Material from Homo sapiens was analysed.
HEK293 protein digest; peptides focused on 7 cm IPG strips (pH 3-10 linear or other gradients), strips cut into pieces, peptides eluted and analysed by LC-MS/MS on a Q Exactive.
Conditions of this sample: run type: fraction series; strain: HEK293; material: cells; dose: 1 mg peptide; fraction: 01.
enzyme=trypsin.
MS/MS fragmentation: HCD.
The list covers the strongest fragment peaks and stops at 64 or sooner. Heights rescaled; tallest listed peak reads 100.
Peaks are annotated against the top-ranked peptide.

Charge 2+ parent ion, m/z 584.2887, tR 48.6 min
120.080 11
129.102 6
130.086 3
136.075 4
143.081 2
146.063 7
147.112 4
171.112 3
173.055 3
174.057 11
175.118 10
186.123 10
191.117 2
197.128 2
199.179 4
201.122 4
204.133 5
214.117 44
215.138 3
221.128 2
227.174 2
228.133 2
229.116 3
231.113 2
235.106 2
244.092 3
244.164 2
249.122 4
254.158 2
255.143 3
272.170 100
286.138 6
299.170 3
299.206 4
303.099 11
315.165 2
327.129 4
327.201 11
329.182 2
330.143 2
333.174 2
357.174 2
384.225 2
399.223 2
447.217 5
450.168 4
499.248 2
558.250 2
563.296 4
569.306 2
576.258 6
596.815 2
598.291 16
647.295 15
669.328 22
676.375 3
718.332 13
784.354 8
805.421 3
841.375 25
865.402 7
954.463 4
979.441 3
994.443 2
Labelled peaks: 171.112 -> int(LG); 173.055 -> int(GD); 175.118 -> y_1; 186.123 -> a_2; 199.179 -> int(LL-CO); 214.117 -> b_2; 227.174 -> int(LL); 244.092 -> int(GDA); 254.158 -> y_2-H2O; 255.143 -> y_2-NH3; 272.170 -> y_2; 286.138 -> int(LGD); 299.206 -> a_3; 327.129 -> int(PND); 327.201 -> b_3; 357.174 -> int(LGDA); 384.225 -> b_4; 399.223 -> int(LLGD); 499.248 -> b_5; 598.291 -> y_5; 669.328 -> y_6; 784.354 -> y_7; 841.375 -> y_8; 954.463 -> y_9
Candidate peptides:
1. [+43.0058]-GLLGDAPNDPR (99%)
PTMs: carbamylation on the N-terminus
Elemental formula: C48H78N16O18
Theoretical neutral mass: 1166.5680 Da
Neutral mass: 1166.563 Da